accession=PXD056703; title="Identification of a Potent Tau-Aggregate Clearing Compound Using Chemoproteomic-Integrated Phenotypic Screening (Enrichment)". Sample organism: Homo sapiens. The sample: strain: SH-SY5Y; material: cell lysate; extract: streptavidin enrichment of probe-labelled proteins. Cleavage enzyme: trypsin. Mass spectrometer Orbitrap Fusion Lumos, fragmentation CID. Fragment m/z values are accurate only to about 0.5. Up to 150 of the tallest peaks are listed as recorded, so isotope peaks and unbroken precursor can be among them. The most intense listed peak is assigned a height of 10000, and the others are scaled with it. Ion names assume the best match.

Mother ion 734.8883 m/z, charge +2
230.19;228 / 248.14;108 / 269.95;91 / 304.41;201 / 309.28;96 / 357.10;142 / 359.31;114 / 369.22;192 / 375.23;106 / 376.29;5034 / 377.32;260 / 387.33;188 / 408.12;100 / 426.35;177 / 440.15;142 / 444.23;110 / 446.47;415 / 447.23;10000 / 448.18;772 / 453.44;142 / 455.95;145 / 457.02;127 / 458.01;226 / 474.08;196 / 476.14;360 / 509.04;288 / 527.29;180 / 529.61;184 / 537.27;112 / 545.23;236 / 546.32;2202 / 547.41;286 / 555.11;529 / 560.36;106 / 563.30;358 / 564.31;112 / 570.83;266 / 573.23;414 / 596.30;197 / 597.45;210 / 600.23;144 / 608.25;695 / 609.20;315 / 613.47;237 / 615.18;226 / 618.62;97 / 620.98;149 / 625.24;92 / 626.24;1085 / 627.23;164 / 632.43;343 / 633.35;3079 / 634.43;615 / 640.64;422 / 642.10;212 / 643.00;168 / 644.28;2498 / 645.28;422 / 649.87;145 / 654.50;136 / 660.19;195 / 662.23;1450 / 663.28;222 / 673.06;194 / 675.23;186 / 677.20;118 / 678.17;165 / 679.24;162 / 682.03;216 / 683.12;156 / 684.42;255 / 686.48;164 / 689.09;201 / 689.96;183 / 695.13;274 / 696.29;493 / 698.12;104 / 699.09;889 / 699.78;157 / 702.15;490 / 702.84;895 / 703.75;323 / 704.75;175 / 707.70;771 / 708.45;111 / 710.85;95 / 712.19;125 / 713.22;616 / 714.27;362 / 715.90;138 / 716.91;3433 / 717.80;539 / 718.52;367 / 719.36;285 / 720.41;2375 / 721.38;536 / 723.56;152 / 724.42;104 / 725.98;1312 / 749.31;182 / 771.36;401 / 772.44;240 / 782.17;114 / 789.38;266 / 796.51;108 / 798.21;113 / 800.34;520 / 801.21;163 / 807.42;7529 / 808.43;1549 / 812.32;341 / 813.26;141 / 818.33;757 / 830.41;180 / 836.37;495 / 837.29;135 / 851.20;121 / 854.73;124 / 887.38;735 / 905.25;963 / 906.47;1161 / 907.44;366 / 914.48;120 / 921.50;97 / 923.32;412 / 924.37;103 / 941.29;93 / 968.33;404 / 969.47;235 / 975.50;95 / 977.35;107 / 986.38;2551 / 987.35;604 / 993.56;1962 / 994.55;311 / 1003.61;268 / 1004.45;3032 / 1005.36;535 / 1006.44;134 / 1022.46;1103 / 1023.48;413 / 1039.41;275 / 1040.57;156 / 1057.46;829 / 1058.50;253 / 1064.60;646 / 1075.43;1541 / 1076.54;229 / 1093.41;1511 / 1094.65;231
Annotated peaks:
- y1, 376.29
- y1 13C, 377.32
- y2, 447.23
- b5, 476.14
- b6-H2O, 545.23
- y3, 546.32
- y3 13C, 547.41
- b6, 563.30
- b6 13C, 564.31
- y4, 633.35
- y4 13C, 634.43
- b7-H2O, 644.28
- b7-H2O 13C, 645.28
- b7, 662.23
- b7 13C, 663.28
- y5, 720.41
- y5 13C, 721.38
- prec-H2O^2, 725.98
- y6-H2O, 789.38
- y6, 807.42
- y6 13C, 808.43
- b9-H2O, 818.33
- b9, 836.37
- b9 13C, 837.29
- b10-H2O, 905.25
- y7, 906.47
- y7 13C, 907.44
- b10, 923.32
- b10 13C, 924.37
- y8, 993.56
- y8 13C, 994.55
- b11-H2O, 1004.45
- b11-H2O 13C, 1005.36
- b11, 1022.46
- b11 13C, 1023.48
- y9, 1064.60
- b12-H2O, 1075.43
- b12-H2O 13C, 1076.54
- b12, 1093.41
Candidate: TSSEASVSSSVAK[+229.1629] [confident]
Modified residues: a TMT 6/10/11-plex tag on K13; Formula: C57[13C]4H106N15[15N]O25; Monoisotopic mass: 1467.7620 Da; Cleavages seen: 9 of 12; From protein: CDKN2A-interacting protein (CDKN2AIP, Q9NXV6); Species: Homo sapiens; Observed mass: 1467.762 Da